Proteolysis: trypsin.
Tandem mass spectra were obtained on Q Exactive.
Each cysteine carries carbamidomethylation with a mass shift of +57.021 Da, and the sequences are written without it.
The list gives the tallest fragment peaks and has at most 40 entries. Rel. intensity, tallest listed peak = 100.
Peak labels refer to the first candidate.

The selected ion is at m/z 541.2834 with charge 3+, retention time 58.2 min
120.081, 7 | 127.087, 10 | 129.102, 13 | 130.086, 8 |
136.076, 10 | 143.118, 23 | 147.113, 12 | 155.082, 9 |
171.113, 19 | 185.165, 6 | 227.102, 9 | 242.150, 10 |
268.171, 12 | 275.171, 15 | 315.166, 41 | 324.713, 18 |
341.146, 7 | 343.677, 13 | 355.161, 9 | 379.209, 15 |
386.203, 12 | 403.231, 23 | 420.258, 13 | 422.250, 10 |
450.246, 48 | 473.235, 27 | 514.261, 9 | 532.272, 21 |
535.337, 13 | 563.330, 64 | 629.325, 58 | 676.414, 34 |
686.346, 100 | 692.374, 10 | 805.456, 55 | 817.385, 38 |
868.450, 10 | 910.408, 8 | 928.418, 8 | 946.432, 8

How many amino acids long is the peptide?
A total of 16 residues.

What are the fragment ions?
147.113: y1 +K, 275.171: y3 +GA, 403.231: y4 +Q, 532.272: y5 +E, 629.325: y6 +P, 315.166: y6++, 686.346: y7 +G, 343.677: y7++, 817.385: y8 +M, 946.432: y9 +E, 242.150: b3 +AGL, 379.209: b4 +H, 450.246: b5 +A, 563.330: b6 +I, 676.414: b7 +I, 805.456: b8 +E, 129.102: y1-H2O, 130.086: y1-NH3, 386.203: y4-NH3, 514.261: y5-H2O, 928.418: y9-H2O, 422.250: a5, 535.337: a6, 127.087: internal GP-CO, 143.118: internal GL-CO, 155.082: internal GP, 171.113: internal GL, 227.102: internal PE, 355.161: internal PEQ

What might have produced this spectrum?
AGLHAIIEMGPEQGAK
Chance of being right: 0.99

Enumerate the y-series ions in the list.
y1, y3, y4, y5, y6, y7, y8 and y9.

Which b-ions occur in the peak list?
b3, b4, b5, b6, b7 and b8.

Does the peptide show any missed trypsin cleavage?
Zero missed sites.